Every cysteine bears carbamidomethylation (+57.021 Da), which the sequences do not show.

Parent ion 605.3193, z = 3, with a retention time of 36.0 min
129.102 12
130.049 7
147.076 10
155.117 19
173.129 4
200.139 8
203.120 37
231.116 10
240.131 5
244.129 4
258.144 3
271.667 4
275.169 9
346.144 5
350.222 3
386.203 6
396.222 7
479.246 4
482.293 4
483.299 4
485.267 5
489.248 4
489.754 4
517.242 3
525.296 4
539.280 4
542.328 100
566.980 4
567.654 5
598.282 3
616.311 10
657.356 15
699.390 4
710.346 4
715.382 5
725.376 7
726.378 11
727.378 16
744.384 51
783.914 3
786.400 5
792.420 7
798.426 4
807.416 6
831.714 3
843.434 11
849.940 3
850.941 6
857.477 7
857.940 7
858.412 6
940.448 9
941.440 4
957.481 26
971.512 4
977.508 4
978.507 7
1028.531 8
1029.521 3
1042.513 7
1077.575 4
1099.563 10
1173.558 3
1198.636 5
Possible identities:
1. VMDAKAVAGNISDPGLQK	almost certain, 99%
Modifications: none
Molecular formula: C77H132N22O26S
Calculated monoisotopic mass: 1812.9404 Da
Bonds covered: 13 of 17
Protein: Vinculin (VCL, P18206)
Position in protein: 798-815
Species: Homo sapiens
Measured neutral mass: 1812.936 Da
Order taken from the database: K5-A6, P14-L16, Q17-K18
Marked peaks: {"129.102": "y1-H2O", "200.139": "internal-AK", "203.120": "a2", "231.116": "b2", "258.144": "y2-NH3", "271.667": "y5^2", "275.169": "y2", "346.144": "b3", "386.203": "internal-DAKA", "396.222": "internal-PGLQ", "479.246": "b10^2", "525.296": "y5-NH3", "542.328": "y5", "616.311": "b6", "657.356": "y6", "699.390": "y14^2", "715.382": "b7", "726.378": "y7-H2O", "744.384": "y7", "783.914": "y16-NH3^2", "792.420": "y16^2", "843.434": "b9", "857.477": "y8", "857.940": "y17^2", "940.448": "b10-NH3", "957.481": "b10", "971.512": "y9", "1028.531": "y10", "1099.563": "y11", "1198.636": "y12"}

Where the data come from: Source species: Homo sapiens. Fragmentation technique: HCD.